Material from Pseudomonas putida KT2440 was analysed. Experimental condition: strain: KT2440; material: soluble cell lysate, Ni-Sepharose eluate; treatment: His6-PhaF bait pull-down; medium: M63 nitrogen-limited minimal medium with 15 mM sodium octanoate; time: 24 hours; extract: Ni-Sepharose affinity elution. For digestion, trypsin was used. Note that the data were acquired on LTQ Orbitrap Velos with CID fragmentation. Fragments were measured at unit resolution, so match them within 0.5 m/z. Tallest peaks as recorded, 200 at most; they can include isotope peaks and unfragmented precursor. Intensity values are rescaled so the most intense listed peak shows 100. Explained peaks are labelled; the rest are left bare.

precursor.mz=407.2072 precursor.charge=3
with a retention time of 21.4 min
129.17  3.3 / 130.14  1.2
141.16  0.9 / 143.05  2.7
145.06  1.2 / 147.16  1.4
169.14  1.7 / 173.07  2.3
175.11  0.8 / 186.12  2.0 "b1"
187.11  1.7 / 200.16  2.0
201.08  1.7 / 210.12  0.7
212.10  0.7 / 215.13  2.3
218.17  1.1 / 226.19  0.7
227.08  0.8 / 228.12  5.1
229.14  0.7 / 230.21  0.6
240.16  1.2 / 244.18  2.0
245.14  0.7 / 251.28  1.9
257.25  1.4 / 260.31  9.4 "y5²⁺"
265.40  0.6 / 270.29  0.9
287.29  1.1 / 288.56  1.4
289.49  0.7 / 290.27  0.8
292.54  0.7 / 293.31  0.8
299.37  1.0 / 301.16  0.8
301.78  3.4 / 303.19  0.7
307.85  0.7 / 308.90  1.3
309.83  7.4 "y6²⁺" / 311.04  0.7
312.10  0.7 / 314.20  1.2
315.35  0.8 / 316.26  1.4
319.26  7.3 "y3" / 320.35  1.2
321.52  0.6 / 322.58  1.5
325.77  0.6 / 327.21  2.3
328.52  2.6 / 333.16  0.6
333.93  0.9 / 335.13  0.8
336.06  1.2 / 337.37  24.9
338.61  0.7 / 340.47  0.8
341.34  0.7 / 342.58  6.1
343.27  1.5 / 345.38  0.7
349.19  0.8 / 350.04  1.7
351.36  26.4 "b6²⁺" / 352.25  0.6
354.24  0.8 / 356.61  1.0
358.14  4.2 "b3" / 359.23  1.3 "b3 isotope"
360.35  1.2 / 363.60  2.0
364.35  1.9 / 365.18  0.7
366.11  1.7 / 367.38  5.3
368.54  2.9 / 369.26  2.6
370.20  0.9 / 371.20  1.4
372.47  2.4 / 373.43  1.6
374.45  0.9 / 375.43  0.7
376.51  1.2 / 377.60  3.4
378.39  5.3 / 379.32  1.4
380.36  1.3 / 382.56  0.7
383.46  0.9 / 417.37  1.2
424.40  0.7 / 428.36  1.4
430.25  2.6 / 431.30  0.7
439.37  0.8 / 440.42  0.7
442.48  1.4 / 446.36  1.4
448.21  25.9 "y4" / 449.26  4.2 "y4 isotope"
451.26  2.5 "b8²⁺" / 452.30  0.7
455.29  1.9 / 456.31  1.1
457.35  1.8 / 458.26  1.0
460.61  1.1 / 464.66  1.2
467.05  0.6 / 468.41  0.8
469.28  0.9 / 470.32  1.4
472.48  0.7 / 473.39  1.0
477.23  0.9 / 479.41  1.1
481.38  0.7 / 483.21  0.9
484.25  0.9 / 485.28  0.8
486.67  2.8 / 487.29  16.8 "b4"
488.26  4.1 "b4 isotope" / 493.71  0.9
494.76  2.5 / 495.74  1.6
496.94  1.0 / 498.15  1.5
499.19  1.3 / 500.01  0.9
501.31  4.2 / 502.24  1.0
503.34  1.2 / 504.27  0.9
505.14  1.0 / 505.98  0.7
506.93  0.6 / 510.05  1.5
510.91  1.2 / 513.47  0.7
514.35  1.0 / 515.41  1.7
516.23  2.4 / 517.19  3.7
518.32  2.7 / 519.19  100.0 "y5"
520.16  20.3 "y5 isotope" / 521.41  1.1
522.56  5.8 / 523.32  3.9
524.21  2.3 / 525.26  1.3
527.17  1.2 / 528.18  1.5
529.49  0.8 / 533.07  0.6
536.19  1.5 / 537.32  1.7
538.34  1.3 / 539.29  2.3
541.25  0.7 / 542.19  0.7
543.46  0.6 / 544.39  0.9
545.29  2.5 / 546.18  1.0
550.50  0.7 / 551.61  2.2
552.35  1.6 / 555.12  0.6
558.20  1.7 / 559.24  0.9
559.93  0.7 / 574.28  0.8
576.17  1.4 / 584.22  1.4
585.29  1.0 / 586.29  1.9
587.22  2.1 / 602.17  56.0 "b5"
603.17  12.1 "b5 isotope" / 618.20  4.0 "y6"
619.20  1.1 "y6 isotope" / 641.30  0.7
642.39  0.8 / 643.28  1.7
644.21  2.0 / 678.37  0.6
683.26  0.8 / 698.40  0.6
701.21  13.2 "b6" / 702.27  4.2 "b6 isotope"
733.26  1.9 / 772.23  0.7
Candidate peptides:
1. [+57.0215]-KTAEDVAETAK | 0.40
2. K[+57.0215]TAEDVAETAK | 0.25
Precursor neutral mass: 1218.600 Da